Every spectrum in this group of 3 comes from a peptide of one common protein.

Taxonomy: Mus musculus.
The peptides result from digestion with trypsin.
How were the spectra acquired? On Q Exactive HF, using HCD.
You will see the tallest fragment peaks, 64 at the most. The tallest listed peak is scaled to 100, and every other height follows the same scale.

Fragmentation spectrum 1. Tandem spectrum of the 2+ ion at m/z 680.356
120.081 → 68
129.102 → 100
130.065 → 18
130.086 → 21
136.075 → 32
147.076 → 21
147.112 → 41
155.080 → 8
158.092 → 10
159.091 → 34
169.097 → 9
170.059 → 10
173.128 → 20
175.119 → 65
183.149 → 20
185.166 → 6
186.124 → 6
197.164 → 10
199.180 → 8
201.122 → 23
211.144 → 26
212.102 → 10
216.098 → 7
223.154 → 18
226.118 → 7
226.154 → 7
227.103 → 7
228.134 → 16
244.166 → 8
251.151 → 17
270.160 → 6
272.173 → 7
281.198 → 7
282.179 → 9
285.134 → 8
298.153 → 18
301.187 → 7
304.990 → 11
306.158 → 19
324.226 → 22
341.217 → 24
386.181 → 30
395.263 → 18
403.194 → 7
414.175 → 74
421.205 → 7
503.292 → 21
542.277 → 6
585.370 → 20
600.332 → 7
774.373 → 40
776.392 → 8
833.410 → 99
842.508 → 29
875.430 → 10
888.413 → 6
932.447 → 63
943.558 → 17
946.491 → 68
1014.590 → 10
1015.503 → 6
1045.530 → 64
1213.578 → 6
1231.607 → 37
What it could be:
1) KWLGTPIEEMR - 99%
Peak identities: 175.119: y1 +R, 306.158: y2 +M, 774.373: y6, 875.430: y7 +T, 932.447: y8 +G, 1045.530: y9 +L, 1231.607: y10 +W, 158.092: y1-17, 298.153: b2-17, 159.091: Imm-W

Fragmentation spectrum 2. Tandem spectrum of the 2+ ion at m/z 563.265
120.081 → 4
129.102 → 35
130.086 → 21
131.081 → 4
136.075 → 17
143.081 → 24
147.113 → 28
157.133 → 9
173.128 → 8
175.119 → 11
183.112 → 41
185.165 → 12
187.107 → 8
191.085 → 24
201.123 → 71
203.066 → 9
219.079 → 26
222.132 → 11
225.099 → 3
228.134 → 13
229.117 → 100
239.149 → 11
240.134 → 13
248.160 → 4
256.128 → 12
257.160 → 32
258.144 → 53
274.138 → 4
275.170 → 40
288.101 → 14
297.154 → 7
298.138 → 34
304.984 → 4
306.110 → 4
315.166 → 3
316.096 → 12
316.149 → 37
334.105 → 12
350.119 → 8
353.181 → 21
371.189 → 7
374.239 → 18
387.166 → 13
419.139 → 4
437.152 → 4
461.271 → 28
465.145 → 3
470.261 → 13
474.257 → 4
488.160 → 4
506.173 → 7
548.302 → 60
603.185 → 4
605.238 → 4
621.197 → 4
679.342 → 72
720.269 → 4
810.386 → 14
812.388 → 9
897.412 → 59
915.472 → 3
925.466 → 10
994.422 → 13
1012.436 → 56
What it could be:
1) IDSMMSSVQK - 99%
Peak identities: 147.113: y1 +K, 275.170: y2 +Q, 374.239: y3 +V, 461.271: y4 +S, 548.302: y5 +S, 679.342: y6 +M, 810.386: y7 +M, 897.412: y8 +S, 1012.436: y9 +D, 229.117: b2 +ID, 316.149: b3 +S, 129.102: y1-18, 130.086: y1-17, 257.160: y2-18, 258.144: y2-17, 994.422: y9-18, 298.138: b3-18, 201.123: a2, 187.107: SV internal, 191.085: SM-28 internal, 203.066: DS internal, 219.079: SM internal, 228.134: VQ internal, 256.128: SSV-18 internal, 274.138: SSV internal, 288.101: MSS-18 internal, 297.154: SVQ-18 internal, 306.110: MSS internal, 315.166: SVQ internal, 316.096: DSM-18 internal, 334.105: DSM internal, 350.119: SMM internal, 437.152: SMMS internal, 465.145: DSMM internal

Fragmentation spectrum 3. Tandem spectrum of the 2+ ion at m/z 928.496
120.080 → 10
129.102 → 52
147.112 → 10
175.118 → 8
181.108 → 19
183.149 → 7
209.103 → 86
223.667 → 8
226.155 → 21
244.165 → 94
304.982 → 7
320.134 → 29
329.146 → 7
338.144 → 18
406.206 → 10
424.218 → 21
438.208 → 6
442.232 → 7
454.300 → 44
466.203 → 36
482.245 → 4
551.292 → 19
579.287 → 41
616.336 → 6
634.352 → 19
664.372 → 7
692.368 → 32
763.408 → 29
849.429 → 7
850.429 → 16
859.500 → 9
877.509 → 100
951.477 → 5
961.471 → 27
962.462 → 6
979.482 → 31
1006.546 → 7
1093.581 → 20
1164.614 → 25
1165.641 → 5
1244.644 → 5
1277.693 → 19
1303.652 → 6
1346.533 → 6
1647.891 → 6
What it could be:
1) HAEQLLASEPPAGTPLPK - 99%
Peak identities: 147.112: y1 +K, 244.165: y2 +P, 454.300: y4 +PL, 877.509: y9, 1006.546: y10 +E, 1093.581: y11 +S, 1164.614: y12 +A, 1277.693: y13 +L, 1647.891: y16 +EQL, 209.103: b2 +HA, 338.144: b3 +E, 466.203: b4 +Q, 579.287: b5 +L, 692.368: b6 +L, 763.408: b7 +A, 979.482: b9 +SE, 129.102: y1-18, 226.155: y2-18, 859.500: y9-18, 320.134: b3-18, 961.471: b9-18, 962.462: b9-17, 181.108: a2, 438.208: a4, 551.292: a5, 664.372: a6, 329.146: AEQ internal, 424.218: PPAGT internal, 442.232: AEQL internal

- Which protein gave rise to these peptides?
  Poly(ADP-ribose) glycohydrolase (Parg, O88622).

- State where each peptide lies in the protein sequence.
  IDSMMSSVQK (104-113), HAEQLLASEPPAGTPLPK (161-178), KWLGTPIEEMR (445-455).

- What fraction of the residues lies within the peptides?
  Covered: 39 of 969 residues = 4%.